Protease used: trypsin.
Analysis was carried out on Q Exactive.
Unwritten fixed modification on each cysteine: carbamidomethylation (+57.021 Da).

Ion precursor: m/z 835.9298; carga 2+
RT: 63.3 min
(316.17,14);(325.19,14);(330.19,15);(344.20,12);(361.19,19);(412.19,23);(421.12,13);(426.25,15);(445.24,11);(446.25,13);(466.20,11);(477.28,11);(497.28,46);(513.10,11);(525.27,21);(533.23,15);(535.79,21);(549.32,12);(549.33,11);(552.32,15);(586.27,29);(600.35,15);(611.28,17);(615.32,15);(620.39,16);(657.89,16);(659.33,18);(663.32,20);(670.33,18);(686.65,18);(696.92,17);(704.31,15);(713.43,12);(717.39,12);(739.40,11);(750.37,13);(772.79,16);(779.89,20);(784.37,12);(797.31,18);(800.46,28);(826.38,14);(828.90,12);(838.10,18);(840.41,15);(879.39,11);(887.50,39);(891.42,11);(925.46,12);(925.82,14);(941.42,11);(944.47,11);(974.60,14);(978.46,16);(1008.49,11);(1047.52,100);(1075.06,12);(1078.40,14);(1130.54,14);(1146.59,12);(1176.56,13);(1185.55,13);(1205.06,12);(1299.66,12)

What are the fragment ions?
mz,ion
600.35,y6
713.43,y7 +L
800.46,y8 +S
887.50,y9 +S
1047.52,y10 +C
1146.59,y11 +V
412.19,b3 +FTY
525.27,b4 +L
784.37,b6 +VC
1185.55,b11
497.28,a4

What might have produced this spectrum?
{"FTYLVCSSLGGPLTR": "firm"}

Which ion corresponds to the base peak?
For m/z 1047.52, the assignment is y10: the last 10 residues (CSSLGGPLTR), charge 1+.

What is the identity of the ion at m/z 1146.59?
You are looking at y11 at m/z 1146.59, which corresponds to the last 11 residues (VCSSLGGPLTR), charge 1+.

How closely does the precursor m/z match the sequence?
Since the calculated m/z is 835.9322, the error works out to -2.8 ppm.